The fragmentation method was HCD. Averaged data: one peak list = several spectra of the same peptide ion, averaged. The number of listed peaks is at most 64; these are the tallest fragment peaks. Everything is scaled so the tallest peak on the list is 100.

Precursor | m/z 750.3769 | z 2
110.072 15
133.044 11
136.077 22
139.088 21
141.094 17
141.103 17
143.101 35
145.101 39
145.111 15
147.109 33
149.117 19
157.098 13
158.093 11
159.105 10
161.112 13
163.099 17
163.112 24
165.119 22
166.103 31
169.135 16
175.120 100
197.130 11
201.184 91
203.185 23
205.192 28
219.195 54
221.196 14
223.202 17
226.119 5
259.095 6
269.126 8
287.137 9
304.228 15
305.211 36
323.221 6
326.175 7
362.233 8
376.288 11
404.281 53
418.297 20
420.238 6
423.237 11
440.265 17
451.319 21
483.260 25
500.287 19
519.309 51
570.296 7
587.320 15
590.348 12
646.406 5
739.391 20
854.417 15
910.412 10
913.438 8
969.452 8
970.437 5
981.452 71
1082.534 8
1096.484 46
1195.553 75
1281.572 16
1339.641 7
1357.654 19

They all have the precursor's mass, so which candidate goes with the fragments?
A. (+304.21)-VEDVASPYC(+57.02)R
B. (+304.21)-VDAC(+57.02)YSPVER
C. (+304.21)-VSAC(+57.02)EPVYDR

Which one? B, (+304.21)-VDAC(+57.02)YSPVER.

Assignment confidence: 0.99
Fragment matches:
imm(C(cam)): 133.04
imm(Y): 136.08
y_1-NH3: 158.09
y_1: 175.12
y_2-NH3: 287.14
tag ion: 305.21
int(PVE): 326.18
a_1: 376.29
b_1: 404.28
y_4-NH3: 483.26
y_4: 500.29
b_2: 519.31
y_5-NH3: 570.30
y_5: 587.32
b_3: 590.35
y_7: 910.41
b_5: 913.44
y_8: 981.45
y_9: 1096.48